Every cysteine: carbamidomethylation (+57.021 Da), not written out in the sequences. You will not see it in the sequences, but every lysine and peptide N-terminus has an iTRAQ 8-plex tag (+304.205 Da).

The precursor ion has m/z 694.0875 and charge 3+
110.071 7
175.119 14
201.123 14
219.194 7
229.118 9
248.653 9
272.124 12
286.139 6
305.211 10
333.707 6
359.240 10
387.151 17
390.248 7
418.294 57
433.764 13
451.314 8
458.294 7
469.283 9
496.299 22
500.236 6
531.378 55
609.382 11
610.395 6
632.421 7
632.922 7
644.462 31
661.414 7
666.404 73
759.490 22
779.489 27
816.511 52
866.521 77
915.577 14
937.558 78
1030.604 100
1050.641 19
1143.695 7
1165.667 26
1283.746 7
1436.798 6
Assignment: ILIDGVDIASLGLHALR
Confidence in the match: 0.99
Lower-ranked matches: none
Protein match: AAA+ ATPase domain-containing protein (PTTT1_LOCUS703, A0A8J9X293) | Protein positions: 653-669 | Taxon: Phaeodactylum tricornutum | Measured neutral mass: 2079.241 Da | Residues the ladder does not order: A15-L16
Peaks accounted for: 110.071 -> immonium H, 175.119 -> y(1), 201.123 -> internal-SL, 229.118 -> internal-ID, 248.653 -> y(4)++, 272.124 -> internal-DGV, 286.139 -> internal-IDG, 305.211 -> intact tag, 333.707 -> y(6)++, 359.240 -> y(3), 387.151 -> internal-DGVD, 390.248 -> y(7)++, 418.294 -> b(1), 433.764 -> y(8)++, 469.283 -> y(9)++, 496.299 -> y(4), 531.378 -> b(2), 609.382 -> y(5), 644.462 -> b(3), 666.404 -> y(6), 759.490 -> b(4), 779.489 -> y(7), 816.511 -> b(5), 866.521 -> y(8), 915.577 -> b(6), 937.558 -> y(9), 1030.604 -> b(7), 1050.641 -> y(10), 1143.695 -> b(8), 1165.667 -> y(11), 1283.746 -> b(10)-H2O

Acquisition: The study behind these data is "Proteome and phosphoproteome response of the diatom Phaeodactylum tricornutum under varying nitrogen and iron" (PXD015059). Taxon: Phaeodactylum tricornutum. Cleaved with trypsin. Recorded on LTQ Orbitrap Velos.